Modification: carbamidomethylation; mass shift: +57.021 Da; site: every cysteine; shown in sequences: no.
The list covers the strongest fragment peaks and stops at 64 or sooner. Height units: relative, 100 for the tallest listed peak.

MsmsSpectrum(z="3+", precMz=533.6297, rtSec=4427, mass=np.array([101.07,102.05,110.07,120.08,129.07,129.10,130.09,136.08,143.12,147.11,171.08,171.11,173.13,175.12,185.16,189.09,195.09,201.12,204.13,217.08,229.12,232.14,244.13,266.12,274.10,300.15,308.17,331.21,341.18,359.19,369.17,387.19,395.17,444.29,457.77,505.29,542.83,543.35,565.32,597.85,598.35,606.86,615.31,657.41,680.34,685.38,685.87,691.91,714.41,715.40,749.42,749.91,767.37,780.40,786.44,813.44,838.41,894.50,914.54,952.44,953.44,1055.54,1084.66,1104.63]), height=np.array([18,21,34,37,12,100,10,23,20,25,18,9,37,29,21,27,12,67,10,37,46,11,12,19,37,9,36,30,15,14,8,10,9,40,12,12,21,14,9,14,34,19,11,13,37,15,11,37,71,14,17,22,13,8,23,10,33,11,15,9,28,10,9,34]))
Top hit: TDGLQGLKENVIVGR
Confidence in the match: probable
PTMs: none; Chemical formula: C68H119N21O23; Precursor mass error: -7.2 ppm; Cleavages seen: 12 of 14; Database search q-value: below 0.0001
Annotated peaks: {"444.29": "y4", "691.91": "y13++", "217.08": "b2", "274.10": "b3", "598.35": "y11-NH3++", "331.21": "y3", "175.12": "y1", "189.09": "a2", "786.44": "y7", "102.05": "Imm-E", "542.83": "y10++", "606.86": "y11++", "101.07": "Imm-Q", "749.42": "y14++", "914.54": "y8", "597.85": "y11-H2O++", "359.19": "a4", "657.41": "y6", "457.77": "y8++", "232.14": "y2", "813.44": "b8", "387.19": "b4", "1084.66": "y10", "369.17": "b4-H2O"}

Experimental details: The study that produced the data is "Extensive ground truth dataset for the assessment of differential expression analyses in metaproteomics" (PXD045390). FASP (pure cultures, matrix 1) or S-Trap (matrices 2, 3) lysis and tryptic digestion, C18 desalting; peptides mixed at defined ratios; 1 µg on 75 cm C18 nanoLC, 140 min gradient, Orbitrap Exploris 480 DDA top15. Digestion protease: trypsin. MS instrument: Orbitrap Exploris 480 | fragmentation: HCD.